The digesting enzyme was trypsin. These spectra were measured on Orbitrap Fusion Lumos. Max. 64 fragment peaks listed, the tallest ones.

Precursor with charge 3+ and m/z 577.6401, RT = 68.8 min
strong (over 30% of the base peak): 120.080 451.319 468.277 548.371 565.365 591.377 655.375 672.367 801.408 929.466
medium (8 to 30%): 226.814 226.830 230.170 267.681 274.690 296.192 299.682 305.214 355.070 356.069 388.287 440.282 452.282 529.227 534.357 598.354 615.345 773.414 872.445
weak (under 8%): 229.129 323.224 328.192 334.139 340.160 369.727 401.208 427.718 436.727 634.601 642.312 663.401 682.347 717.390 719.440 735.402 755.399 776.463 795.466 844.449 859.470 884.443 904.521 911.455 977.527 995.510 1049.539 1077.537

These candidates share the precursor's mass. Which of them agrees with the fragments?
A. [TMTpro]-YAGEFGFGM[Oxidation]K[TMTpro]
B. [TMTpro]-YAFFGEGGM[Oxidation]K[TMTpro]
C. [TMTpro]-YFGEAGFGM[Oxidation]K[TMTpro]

Final answer: C, [TMTpro]-YFGEAGFGM[Oxidation]K[TMTpro]. Tally of matched b and y ions: 9 for A, 6 for B and 12 for C.

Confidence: confident, 99%
Peak identities:
y1 451.32
y2 598.35
y2++ 299.68
y3 655.38
y3++ 328.19
y5 859.47
b1 468.28
b2 615.35
b3 672.37
b4 801.41
b5 872.45
b6 929.47
y2-CH4SO 534.36
y2-CH4SO++ 267.68
y3-CH4SO 591.38
y3-CH4SO++ 296.19
y5-CH4SO 795.47
b6-H2O 911.46
a1 440.28
a4 773.41
a5 844.45
internal FGE 334.14
immonium F 120.08
cleaved tag 305.21
Probable second peptide in the scan: [TMTpro]-FLPGGQYDPK[TMTpro], 3+, precursor 577.33. Ions: y2 548.37, b2 565.37, y3 663.40, b4 719.44, b5 776.46, b6 904.52